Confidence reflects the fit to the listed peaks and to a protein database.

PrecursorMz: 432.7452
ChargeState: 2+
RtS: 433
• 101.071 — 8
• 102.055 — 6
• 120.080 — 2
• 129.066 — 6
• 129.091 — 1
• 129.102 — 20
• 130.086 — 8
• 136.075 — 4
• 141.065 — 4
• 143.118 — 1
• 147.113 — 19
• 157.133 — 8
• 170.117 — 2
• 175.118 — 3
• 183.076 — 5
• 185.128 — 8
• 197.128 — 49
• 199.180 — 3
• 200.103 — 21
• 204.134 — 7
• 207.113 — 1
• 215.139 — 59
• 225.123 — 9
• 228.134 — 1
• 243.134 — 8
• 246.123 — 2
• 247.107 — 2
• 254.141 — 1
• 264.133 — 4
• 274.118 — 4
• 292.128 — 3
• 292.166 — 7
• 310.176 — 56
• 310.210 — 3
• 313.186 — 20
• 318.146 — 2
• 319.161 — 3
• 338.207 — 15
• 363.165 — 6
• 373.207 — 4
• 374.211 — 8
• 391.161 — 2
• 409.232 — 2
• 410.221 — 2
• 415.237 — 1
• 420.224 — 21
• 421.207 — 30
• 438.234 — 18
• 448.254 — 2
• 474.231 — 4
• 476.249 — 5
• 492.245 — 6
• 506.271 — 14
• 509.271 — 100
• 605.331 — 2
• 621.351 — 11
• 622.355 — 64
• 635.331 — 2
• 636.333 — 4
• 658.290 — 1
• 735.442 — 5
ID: ELLAQYK (prob. 80%); else EILAQYK (prob. 20%)
I/L variants: identical fragment masses.
Observed mass: 863.476 Da
Fragment ions (top candidate): 147.113 is y1 | 310.176 is y2 | 438.234 is y3 | 509.271 is y4 | 622.355 is y5 | 735.442 is y6 | 243.134 is b2 | 129.102 is y1-H2O | 130.086 is y1-NH3 | 292.166 is y2-H2O | 420.224 is y3-H2O | 421.207 is y3-NH3 | 492.245 is y4-NH3 | 605.331 is y5-NH3 | 225.123 is b2-H2O | 338.207 is b3-H2O | 102.055 is a1 | 215.139 is a2 | 157.133 is int LA-CO | 185.128 is int LA | 200.103 is int AQ | 264.133 is int QY-CO | 292.128 is int QY | 313.186 is int LAQ | 363.165 is int AQY | 476.249 is int LAQY | 101.071 is imm. Q | 136.075 is imm. Y

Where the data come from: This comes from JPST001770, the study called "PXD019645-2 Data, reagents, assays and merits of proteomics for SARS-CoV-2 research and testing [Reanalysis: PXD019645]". For digestion, trypsin was used. The mass spectrometer used for acquisition was Orbitrap Fusion Lumos.